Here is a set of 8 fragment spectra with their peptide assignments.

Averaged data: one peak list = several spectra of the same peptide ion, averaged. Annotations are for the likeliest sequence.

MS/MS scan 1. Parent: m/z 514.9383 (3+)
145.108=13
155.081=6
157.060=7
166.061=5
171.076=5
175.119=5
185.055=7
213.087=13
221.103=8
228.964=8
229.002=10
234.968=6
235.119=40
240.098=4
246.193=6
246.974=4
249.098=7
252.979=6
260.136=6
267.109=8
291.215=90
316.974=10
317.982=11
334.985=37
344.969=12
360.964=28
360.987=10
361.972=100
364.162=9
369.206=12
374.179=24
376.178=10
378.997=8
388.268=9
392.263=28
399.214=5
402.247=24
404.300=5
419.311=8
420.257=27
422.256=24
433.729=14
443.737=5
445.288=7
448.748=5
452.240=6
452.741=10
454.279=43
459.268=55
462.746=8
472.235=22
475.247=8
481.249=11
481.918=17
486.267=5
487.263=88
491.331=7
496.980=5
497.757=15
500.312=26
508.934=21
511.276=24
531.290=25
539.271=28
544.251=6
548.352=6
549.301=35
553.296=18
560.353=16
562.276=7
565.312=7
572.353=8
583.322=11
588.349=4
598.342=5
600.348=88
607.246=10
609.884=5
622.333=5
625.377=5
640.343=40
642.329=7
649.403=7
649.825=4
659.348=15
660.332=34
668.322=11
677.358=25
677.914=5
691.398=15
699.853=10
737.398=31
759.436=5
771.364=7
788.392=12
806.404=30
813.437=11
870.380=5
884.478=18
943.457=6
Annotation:
291.215,y1 +K[iTRAQ4plex]
420.257,y2 +E
549.301,y3 +E
677.358,y4 +Q
806.404,y5 +E
943.457,y6 +H
472.235,y6^2+
642.329,y9^2+ +NII
260.136,b1 +[iTRAQ4plex]-D
374.179,b2 +N
487.263,b3 +I
600.348,b4 +I
737.398,b5 +H
369.206,b5^2+
433.729,b6^2+ +E
497.757,b7^2+ +Q
562.276,b8^2+ +E
402.247,y2-H2O
531.290,y3-H2O
659.348,y4-H2O
660.332,y4-NH3
788.392,y5-H2O
583.322,b4-NH3
459.268,a3
572.353,a4
508.934,parent-H2O^3+
249.098,int HE-H2O
267.109,int HE
145.108,cleaved tag
Interpretation: [iTRAQ4plex]-DNIIHEQEEK[iTRAQ4plex]
Chance of being right: 0.99
Runners-up: n/a
Mods: an iTRAQ 4-plex tag on the N-terminus and an iTRAQ 4-plex tag on K10; Formula: C60[13C]6H107N17[15N]2O23; Monoisotopic mass: 1541.7929 Da; Cleavages seen: 9 of 9

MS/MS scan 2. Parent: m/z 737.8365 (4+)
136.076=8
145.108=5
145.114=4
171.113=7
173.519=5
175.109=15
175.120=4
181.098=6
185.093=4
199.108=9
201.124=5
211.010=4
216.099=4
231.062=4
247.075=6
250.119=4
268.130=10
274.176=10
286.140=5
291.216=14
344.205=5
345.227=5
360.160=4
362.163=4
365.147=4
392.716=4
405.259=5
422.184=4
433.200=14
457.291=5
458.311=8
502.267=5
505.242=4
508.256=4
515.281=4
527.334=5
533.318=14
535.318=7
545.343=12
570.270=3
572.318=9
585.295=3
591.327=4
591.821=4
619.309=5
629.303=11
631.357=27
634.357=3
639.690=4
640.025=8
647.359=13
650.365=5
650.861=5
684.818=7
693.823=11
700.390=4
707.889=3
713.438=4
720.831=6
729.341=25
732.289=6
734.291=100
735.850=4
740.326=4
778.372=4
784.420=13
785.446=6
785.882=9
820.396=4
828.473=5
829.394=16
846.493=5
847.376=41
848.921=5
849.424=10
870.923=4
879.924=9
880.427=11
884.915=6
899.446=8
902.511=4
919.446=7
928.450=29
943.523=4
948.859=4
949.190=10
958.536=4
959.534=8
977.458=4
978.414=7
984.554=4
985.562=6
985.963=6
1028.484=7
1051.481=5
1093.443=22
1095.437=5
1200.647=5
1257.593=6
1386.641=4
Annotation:
291.216,y1 +K[iTRAQ4plex]
533.318,y4 +GGQ
647.359,y5 +N
784.420,y6 +H
392.716,y6^2+
899.446,y7 +D
1028.484,y8 +E
1257.593,y10 +TQ
629.303,y10^2+
1386.641,y11 +E
693.823,y11^2+
729.341,y12^2+ +A
785.882,y13^2+ +L
829.394,y14^2+ +S
879.924,y15^2+ +T
928.450,y16^2+ +P
619.309,y16^3+
985.963,y17^2+ +D
1051.481,y18^2+ +M
362.163,b2 +[iTRAQ4plex]-GC[Carbamidomethyl]
433.200,b3 +A
734.291,b6 +ADD
847.376,b7 +I
978.414,b8 +M
1093.443,b9 +D
570.270,y9-NH3^2+
684.818,y11-H2O^2+
720.831,y12-NH3^2+
820.396,y14-H2O^2+
870.923,y15-H2O^2+
919.446,y16-H2O^2+
977.458,y17-NH3^2+
171.113,int PT-CO
181.098,int PT-H2O
199.108,int PT
201.124,int SL
231.062,int DD
247.075,int MD
268.130,int PTS-H2O
286.140,int PTS
360.160,int DIM
145.108,cleaved tag
880.427,y15^2+ isotope
Interpretation: [iTRAQ4plex]-GC[Carbamidomethyl]AADDIMDPTSLAETQEDHNGGQK[iTRAQ4plex]
Chance of being right: 0.99
Runners-up: n/a
Mods: an iTRAQ 4-plex tag on the N-terminus, carbamidomethylation on C2 and an iTRAQ 4-plex tag on K25; Formula: C113[13C]6H190N34[15N]2O47S2; Monoisotopic mass: 2947.3167 Da; Cleavages seen: 18 of 24

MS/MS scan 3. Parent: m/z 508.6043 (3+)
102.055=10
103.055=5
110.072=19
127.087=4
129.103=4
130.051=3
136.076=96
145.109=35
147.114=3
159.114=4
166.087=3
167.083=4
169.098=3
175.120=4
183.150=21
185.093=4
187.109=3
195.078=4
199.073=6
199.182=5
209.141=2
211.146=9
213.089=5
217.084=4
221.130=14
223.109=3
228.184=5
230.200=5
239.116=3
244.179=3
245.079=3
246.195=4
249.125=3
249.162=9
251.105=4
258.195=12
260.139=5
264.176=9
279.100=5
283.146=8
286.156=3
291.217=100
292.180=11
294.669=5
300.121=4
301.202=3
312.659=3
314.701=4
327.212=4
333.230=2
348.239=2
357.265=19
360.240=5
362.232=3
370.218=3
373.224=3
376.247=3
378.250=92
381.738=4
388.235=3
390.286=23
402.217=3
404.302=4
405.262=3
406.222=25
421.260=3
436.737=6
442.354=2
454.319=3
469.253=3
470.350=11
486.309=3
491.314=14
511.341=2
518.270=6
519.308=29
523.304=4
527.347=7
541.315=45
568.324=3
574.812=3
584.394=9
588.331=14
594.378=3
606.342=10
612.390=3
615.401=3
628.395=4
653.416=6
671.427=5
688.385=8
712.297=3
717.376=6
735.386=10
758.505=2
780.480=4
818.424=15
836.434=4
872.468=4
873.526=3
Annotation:
291.217,y1 +K[iTRAQ4plex]
378.250,y2 +S
541.315,y3 +Y
688.385,y4 +F
292.180,b1 +[iTRAQ4plex]-F
406.222,b2 +N
519.308,b3 +L
606.342,b4 +S
735.386,b5 +E
836.434,b6 +T
360.240,y2-H2O
523.304,y3-H2O
588.331,b4-H2O
717.376,b5-H2O
818.424,b6-H2O
491.314,a3
199.073,int SE-H2O
217.084,int SE
221.130,int TF-CO
223.109,int YS-CO
249.125,int TF
251.105,int YS
102.055,imm. E
136.076,imm. Y
145.109,cleaved tag
Interpretation: [iTRAQ4plex]-FNLSETFYSK[iTRAQ4plex]
Chance of being right: 0.99
Runners-up: n/a
Mods: an iTRAQ 4-plex tag on the N-terminus and an iTRAQ 4-plex tag on K10; Formula: C66[13C]6H106N14[15N]2O20; Monoisotopic mass: 1522.7911 Da; Cleavages seen: 9 of 9

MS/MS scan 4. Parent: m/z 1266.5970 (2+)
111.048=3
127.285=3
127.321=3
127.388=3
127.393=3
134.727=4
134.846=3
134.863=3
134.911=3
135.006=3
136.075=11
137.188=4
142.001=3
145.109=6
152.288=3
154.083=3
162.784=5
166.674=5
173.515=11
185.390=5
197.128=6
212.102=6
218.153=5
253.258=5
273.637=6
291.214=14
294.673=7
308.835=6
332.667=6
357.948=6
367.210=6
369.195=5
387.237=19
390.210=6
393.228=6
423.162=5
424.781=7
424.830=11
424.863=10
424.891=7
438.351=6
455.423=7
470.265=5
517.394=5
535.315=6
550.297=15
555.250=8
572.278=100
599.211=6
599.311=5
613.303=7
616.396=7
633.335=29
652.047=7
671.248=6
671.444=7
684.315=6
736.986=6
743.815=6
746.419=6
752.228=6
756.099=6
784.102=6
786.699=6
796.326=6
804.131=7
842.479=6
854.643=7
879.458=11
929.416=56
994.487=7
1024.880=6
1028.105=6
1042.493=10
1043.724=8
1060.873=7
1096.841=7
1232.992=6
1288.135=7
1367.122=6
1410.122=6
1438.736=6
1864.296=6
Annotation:
572.278,y5
929.416,y8 +PME
1042.493,y9 +L
387.237,b2 +[iTRAQ4plex]-EL
550.297,b3 +Y
879.458,b6 +TLD
994.487,b7 +D
555.250,y5-NH3
633.335,b4-H2O
746.419,b5-H2O
136.075,imm. Y
145.109,cleaved tag
Interpretation: [iTRAQ4plex]-ELYTLDDMDHLLPMEPGNER
Chance of being right: 0.90
Runners-up: n/a
Mods: an iTRAQ 4-plex tag on the N-terminus; Formula: C106[13C]3H170N27[15N]O37S2; Monoisotopic mass: 2531.1794 Da; Cleavages seen: 7 of 19

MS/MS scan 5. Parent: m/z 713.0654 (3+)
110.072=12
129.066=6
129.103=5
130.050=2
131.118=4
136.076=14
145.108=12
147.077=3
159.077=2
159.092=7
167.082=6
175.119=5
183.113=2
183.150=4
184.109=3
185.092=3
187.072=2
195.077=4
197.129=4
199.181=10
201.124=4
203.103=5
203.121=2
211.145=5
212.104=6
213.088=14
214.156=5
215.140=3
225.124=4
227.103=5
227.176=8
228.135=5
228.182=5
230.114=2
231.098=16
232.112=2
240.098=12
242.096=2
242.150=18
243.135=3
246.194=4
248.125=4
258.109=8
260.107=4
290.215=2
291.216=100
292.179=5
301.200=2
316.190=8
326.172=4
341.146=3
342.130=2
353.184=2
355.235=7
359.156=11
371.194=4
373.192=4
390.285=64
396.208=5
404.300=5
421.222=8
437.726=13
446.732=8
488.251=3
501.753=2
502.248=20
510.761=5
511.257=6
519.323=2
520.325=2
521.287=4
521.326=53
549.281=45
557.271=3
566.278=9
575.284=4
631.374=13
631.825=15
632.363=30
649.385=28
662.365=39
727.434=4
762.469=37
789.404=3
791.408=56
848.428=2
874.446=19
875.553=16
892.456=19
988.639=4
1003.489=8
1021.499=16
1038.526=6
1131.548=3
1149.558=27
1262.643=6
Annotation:
291.216,y1 +K[iTRAQ4plex]
390.285,y2 +V
521.326,y3 +M
649.385,y4 +Q
762.469,y5 +L
875.553,y6 +L
988.639,y7 +L
292.179,b1 +[iTRAQ4plex]-F
421.222,b2 +E
549.281,b3 +Q
662.365,b4 +L
791.408,b5 +E
892.456,b6 +T
1021.499,b7 +E
1149.558,b8 +Q
1262.643,b9 +L
631.374,y4-H2O
632.363,y4-NH3
874.446,b6-H2O
1003.489,b7-H2O
1131.548,b8-H2O
521.287,a3
199.181,int LL-CO
203.103,int ET-CO
213.088,int ET-H2O
214.156,int QL-CO
215.140,int LE-CO
225.124,int LE-H2O
227.176,int LL
230.114,int EQ-CO
231.098,int ET
232.112,int QM-CO
240.098,int EQ-H2O
242.150,int QL
243.135,int LE
258.109,int EQ
260.107,int QM
341.146,int TEQ-H2O
353.184,int EQL-H2O
355.235,int QLL
359.156,int TEQ
371.194,int EQL
373.192,int LQM
145.108,cleaved tag
Interpretation: [iTRAQ4plex]-FEQLETEQLLLQMVK[iTRAQ4plex]
Chance of being right: 0.99
Runners-up: n/a
Mods: an iTRAQ 4-plex tag on the N-terminus and an iTRAQ 4-plex tag on K15; Formula: C91[13C]6H161N21[15N]2O28S; Monoisotopic mass: 2136.1744 Da; Cleavages seen: 14 of 14

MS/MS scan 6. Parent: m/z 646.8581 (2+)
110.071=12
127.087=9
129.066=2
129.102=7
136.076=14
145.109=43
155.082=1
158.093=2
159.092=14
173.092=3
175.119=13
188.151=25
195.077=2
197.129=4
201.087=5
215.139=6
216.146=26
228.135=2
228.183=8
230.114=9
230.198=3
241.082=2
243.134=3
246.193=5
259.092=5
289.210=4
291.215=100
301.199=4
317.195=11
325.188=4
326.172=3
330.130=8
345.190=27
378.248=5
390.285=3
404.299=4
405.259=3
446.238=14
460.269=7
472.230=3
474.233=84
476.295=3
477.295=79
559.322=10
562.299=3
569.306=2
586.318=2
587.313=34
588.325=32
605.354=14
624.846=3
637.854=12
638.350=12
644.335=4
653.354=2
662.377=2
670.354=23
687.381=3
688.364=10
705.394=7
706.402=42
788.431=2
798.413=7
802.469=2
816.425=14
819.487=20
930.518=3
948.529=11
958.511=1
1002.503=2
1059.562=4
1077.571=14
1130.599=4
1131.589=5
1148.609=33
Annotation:
291.215,y1 +K[iTRAQ4plex]
477.295,y2 +W
605.354,y3 +Q
706.402,y4 +T
819.487,y5 +L
948.529,y6 +E
1077.571,y7 +E
216.146,b1 +[iTRAQ4plex]-A
345.190,b2 +E
474.233,b3 +E
587.313,b4 +L
688.364,b5 +T
816.425,b6 +Q
1002.503,b7 +W
460.269,y2-NH3
588.325,y3-NH3
930.518,y6-H2O
1059.562,y7-H2O
569.306,b4-H2O
670.354,b5-H2O
798.413,b6-H2O
188.151,a1
317.195,a2
446.238,a3
559.322,a4
788.431,a6
637.854,parent-H2O^2+
638.350,parent-NH3^2+
197.129,int LT-H2O
215.139,int LT
230.114,int TQ
241.082,int EE-H2O
243.134,int EL
259.092,int EE
159.092,imm. W
145.109,cleaved tag
Interpretation: [iTRAQ4plex]-AEELTQWK[iTRAQ4plex]
Chance of being right: 0.99
Runners-up: n/a
Mods: an iTRAQ 4-plex tag on the N-terminus and an iTRAQ 4-plex tag on K8; Formula: C53[13C]6H93N13[15N]2O17; Monoisotopic mass: 1291.7016 Da; Cleavages seen: 7 of 7

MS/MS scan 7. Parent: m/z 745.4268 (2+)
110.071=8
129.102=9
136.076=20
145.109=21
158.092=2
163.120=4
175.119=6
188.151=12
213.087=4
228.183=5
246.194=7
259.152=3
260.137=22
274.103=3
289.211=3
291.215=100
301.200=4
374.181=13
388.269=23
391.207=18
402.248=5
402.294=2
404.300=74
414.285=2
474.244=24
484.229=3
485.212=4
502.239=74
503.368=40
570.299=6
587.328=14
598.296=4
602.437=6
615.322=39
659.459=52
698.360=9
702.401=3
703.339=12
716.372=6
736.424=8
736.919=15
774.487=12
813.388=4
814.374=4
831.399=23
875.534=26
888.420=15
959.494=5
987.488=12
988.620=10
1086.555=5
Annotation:
291.215,y1 +K[iTRAQ4plex]
404.300,y2 +I
503.368,y3 +V
602.437,y4 +V
659.459,y5 +G
774.487,y6 +D
875.534,y7 +T
988.620,y8 +L
260.137,b1 +[iTRAQ4plex]-D
374.181,b2 +N
502.239,b3 +Q
615.322,b4 +L
716.372,b5 +T
831.399,b6 +D
888.420,b7 +G
987.488,b8 +V
1086.555,b9 +V
484.229,b3-H2O
485.212,b3-NH3
598.296,b4-NH3
698.360,b5-H2O
813.388,b6-H2O
814.374,b6-NH3
474.244,a3
587.328,a4
959.494,a8
736.424,parent-H2O^2+
736.919,parent-NH3^2+
274.103,int TDG
145.109,cleaved tag
Interpretation: [iTRAQ4plex]-DNQLTDGVVIK[iTRAQ4plex]
Chance of being right: 0.99
Runners-up: n/a
Mods: an iTRAQ 4-plex tag on the N-terminus and an iTRAQ 4-plex tag on K11; Formula: C59[13C]6H112N16[15N]2O21; Monoisotopic mass: 1488.8391 Da; Cleavages seen: 10 of 10

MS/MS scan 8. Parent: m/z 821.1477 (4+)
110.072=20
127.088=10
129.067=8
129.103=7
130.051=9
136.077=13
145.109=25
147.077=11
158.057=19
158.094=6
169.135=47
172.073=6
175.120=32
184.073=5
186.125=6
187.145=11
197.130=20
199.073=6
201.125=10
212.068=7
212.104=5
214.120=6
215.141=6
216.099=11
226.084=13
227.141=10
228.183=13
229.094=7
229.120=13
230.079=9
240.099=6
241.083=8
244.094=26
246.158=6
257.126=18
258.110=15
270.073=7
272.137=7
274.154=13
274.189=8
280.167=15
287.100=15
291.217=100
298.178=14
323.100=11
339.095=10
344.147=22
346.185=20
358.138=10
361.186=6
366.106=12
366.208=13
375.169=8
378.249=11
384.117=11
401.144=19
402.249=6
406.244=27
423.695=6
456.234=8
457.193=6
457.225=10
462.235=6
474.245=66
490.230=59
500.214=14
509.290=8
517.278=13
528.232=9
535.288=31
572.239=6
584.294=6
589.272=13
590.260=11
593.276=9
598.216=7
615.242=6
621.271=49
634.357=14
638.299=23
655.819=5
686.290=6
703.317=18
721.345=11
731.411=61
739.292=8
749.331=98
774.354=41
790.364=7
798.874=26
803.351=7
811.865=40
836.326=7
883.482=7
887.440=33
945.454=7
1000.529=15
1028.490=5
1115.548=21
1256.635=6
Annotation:
291.217,y1 +K[iTRAQ4plex]
406.244,y2 +D
535.288,y3 +E
634.357,y4 +V
731.411,y5 +P
366.208,y5^2+
274.154,b1 +[iTRAQ4plex]-E
361.186,b2 +S
490.230,b3 +E
621.271,b4 +M
749.331,b5 +Q
945.454,b7 +PV
274.189,y1-NH3
517.278,y3-H2O
1028.490,b8-H2O
246.158,a1
462.235,a3
593.276,a4
721.345,a5
280.167,int PVT-H2O
298.178,int PVT
344.147,int VED
456.234,int MQPV
145.109,cleaved tag
Interpretation: [iTRAQ4plex]-ESEMQPVTLDNTEEK[iTRAQ4plex]DNSSQPVEDK[iTRAQ4plex]
Chance of being right: 0.99
Runners-up: n/a
Mods: an iTRAQ 4-plex tag on the N-terminus, an iTRAQ 4-plex tag on K15 and an iTRAQ 4-plex tag on K25; Formula: C127[13C]9H221N34[15N]3O54S; Monoisotopic mass: 3280.5618 Da; Cleavages seen: 11 of 24

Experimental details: Organism: Plasmodium falciparum. Fragmentation method: HCD.